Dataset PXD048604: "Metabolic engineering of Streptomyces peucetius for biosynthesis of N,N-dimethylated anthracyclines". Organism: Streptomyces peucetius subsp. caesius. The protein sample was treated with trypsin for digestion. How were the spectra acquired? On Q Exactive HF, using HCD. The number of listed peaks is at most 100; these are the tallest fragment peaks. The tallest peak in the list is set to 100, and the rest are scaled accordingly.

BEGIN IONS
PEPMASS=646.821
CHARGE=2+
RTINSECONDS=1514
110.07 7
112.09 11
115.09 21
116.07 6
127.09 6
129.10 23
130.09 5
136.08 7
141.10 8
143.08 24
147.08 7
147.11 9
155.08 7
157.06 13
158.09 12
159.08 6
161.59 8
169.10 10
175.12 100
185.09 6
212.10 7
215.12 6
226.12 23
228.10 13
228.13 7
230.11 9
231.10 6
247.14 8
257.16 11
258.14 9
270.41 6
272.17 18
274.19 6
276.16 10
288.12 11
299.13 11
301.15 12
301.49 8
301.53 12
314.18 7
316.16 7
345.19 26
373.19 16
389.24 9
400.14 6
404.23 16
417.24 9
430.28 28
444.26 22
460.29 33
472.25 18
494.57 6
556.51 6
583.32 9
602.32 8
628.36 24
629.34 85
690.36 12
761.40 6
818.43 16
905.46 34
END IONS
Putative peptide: AASSASGASDVLEK (prob. 99%)
Mods: none
Share of listed intensity explained: 23%
Cleavages seen: 9 of 13
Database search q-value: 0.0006
Organism: Streptomyces peucetius
Neutral mass: 1291.627 Da
Residues the ladder does not order: S4-A5, S9-V11
Assignments:
115.09	a2
129.10	y1-H2O
130.09	y1-NH3
143.08	b2
147.11	y1
212.10	b3-H2O
230.11	b3
258.14	y2-H2O
276.16	y2
299.13	b4-H2O
389.24	y3
690.36	y6
761.40	y7
818.43	y8
905.46	y9